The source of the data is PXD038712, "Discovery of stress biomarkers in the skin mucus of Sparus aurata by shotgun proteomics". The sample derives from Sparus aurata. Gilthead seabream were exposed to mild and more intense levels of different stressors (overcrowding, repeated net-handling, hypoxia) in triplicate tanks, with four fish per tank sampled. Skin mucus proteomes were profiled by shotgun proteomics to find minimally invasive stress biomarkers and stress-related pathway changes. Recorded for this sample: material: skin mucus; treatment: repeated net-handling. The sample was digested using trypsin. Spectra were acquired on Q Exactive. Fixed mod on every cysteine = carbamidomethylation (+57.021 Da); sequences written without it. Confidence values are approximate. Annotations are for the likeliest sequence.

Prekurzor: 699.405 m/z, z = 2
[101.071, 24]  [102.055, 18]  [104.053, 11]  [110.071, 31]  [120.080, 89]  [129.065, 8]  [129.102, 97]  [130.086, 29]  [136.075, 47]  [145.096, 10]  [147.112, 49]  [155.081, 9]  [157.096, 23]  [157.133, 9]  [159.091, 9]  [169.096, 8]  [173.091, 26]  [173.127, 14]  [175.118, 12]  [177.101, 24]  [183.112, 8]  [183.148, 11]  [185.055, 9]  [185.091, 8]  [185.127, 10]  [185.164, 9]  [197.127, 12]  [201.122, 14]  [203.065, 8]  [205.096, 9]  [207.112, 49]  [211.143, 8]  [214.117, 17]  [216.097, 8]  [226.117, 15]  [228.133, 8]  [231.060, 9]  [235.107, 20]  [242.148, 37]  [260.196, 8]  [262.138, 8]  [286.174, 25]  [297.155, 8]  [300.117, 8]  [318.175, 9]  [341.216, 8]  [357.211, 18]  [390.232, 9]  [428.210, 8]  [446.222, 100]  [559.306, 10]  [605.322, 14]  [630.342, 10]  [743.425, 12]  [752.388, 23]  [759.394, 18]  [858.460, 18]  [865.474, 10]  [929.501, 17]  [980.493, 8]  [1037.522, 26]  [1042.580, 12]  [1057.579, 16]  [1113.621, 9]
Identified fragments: y1 +K = 147.112 | y2 +D = 262.138 | y4 +PS = 446.222 | y5 +I = 559.306 | y6 +A = 630.342 | y7 +L = 743.425 | y10 +NSL = 1057.579 | b2 +GA = 129.065 | b3 +I = 242.148 | b4 +V = 341.216 | y1-18 = 129.102 | y1-17 = 130.086 | y4-18 = 428.210 | a2 = 101.071 | internal PSD = 300.117
Best candidate: GAIVNSLLAIPSDK
Reliability: 99%
Could also be: none
PTMs: none
Calculated monoisotopic mass: 1396.7926 Da
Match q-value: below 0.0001
Neutral mass: 1396.795 Da
Residues the ladder does not order: G1-A2, N5-L7, P11-S12